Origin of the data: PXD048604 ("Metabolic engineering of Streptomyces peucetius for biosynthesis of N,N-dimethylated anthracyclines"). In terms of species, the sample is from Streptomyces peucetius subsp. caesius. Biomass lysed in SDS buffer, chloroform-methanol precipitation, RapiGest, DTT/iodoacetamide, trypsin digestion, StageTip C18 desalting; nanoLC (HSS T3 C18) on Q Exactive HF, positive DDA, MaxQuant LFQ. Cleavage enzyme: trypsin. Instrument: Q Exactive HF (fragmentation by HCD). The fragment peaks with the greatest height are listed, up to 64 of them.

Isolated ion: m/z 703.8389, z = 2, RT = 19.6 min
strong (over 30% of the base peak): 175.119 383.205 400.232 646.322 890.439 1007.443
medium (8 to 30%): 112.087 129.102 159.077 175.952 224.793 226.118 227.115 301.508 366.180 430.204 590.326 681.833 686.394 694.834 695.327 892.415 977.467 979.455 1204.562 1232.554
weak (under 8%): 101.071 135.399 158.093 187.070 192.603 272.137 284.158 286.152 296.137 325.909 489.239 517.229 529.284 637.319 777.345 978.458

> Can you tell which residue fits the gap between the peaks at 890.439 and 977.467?
They sit 87.028 apart, and that matches serine (S) (residue mass 87.032).

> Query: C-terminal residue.
R, arginine.

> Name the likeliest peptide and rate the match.
DASRSPYTEPQR - secure, 99%

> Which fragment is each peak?
y1 at 175.119, y3 at 400.232, y7 at 890.439, y8 at 977.467, y8++ at 489.239, y11++ at 646.322, b2 at 187.070, b4 at 430.204, b5 at 517.229, b7 at 777.345, b9 at 1007.443, b11 at 1232.554, y1-NH3 at 158.093, y2-NH3 at 286.152, y3-NH3 at 383.205, y11-H2O++ at 637.319, a2 at 159.077, a11 at 1204.562, precursor-H2O++ at 694.834, precursor-NH3++ at 695.327, int(PQ) at 226.118, imm. Q at 101.071, imm. R-NH3 at 112.087

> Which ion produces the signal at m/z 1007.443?
The peak at m/z 1007.443 belongs to b9, i.e. the first 9 residues (DASRSPYTE), charge 1+.

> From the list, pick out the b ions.
b2, b4, b5, b7, b9 and b11.

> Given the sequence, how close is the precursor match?
m/z calculated: 703.8366. Resulting error: +3.3 ppm.

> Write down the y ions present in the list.
y1, y3, y7, y8 and y11.